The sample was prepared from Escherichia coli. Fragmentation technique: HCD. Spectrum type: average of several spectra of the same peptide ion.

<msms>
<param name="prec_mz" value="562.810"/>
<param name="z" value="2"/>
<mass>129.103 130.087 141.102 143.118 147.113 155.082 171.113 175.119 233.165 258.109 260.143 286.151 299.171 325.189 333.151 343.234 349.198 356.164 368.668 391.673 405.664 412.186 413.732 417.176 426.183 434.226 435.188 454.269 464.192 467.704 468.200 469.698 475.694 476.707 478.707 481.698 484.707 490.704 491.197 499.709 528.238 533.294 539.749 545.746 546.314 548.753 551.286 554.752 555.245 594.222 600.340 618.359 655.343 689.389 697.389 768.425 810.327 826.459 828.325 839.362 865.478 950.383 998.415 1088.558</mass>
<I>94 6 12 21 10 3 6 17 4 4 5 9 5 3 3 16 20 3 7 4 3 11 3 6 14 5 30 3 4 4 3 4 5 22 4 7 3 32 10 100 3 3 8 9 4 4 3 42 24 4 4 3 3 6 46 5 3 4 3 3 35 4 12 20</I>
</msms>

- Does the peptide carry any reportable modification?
  None to report.

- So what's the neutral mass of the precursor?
  The calculation (m/z − 1.00728) × 2 returns 1123.605 Da.

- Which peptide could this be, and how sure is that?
  MKPAPGAEPVK
Confidence in the match: almost certain

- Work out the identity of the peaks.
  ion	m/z
y1-H2O	129.103
y1-NH3	130.087
y1	147.113
b2	260.143
y3	343.234
y7^2	349.198
y4-H2O	454.269
y6	600.340
y7	697.389
y8	768.425
y9	865.478

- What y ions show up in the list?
  y1, y3, y6, y7, y8 and y9.

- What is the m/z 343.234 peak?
  The peak at m/z 343.234 is y3: the last 3 residues (PVK), charge 1+.

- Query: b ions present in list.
  b2.